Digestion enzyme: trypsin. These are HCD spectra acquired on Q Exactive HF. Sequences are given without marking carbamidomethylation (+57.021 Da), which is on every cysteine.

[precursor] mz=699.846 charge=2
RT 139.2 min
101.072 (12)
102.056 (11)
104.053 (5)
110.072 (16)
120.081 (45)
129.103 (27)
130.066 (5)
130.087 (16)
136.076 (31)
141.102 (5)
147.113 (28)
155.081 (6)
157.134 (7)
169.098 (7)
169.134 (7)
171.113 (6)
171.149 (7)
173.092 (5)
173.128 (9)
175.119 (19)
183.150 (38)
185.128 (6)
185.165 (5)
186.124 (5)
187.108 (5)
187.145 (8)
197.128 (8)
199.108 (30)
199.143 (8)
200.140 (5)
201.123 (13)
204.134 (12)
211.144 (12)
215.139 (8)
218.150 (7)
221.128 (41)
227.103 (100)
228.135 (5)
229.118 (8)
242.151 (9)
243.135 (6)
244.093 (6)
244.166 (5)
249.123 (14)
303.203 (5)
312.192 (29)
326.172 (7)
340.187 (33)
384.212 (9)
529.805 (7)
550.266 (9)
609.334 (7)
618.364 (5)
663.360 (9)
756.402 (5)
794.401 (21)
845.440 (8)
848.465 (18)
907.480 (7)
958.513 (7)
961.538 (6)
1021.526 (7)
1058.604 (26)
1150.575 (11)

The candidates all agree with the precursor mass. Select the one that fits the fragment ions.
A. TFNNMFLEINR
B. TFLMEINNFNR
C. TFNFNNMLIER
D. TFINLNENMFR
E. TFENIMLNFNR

TFENIMLNFNR, choice E.

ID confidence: very high
Interpreted peaks: 175.119 y1 | 550.266 y4 | 663.360 y5 | 794.401 y6 | 907.480 y7 | 1021.526 y8 | 1150.575 y9 | 249.123 b2 | 221.128 a2 | 102.056 immonium E | 104.053 immonium M | 120.081 immonium F